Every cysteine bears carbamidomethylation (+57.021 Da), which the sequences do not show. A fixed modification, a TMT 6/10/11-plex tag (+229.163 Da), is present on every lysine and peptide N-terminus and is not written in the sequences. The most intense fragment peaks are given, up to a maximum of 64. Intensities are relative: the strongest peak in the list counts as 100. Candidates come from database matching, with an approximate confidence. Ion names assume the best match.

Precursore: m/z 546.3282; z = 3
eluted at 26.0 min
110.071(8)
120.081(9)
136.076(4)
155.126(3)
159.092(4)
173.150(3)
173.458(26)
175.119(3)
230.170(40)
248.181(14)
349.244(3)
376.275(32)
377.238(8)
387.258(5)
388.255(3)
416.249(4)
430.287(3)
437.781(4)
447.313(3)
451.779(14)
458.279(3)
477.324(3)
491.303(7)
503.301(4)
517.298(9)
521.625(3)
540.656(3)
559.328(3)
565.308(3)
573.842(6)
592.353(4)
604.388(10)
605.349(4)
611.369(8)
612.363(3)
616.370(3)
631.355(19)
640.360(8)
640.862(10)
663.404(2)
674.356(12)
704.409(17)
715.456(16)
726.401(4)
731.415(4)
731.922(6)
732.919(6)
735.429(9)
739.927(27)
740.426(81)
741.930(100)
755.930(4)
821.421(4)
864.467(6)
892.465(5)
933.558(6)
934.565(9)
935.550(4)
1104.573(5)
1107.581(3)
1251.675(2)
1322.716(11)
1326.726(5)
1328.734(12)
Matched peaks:
376.275 y1
491.303 y2
604.388 y3
735.429 y4
864.467 y5
611.369 y6++
416.249 b1
387.258 b2++
451.779 b3++
517.298 b4++
573.842 b5++
631.355 b6++
388.255 a1
540.656 p-NH3+++
159.092 immonium W
230.170 cleaved tag
Interpretation: WKEMLDK 99%
Formula: C67[13C]12H128N13[15N]3O18S
Monoisotopic mass: 1635.9627 Da
Precursor mass error: +0.1 ppm
Source protein: Tektin-2 (TEKT2, Q9UIF3)
Location: 74-80
Species: Homo sapiens
Stretches of unproven order: none

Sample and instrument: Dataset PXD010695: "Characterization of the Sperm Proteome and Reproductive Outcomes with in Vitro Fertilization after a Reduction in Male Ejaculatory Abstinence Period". The biological material was derived from Homo sapiens. Conditions of this sample: material: sperm from semen; clinical group: normal. The digestion used trypsin. MS instrument: Orbitrap Fusion | fragmentation: HCD.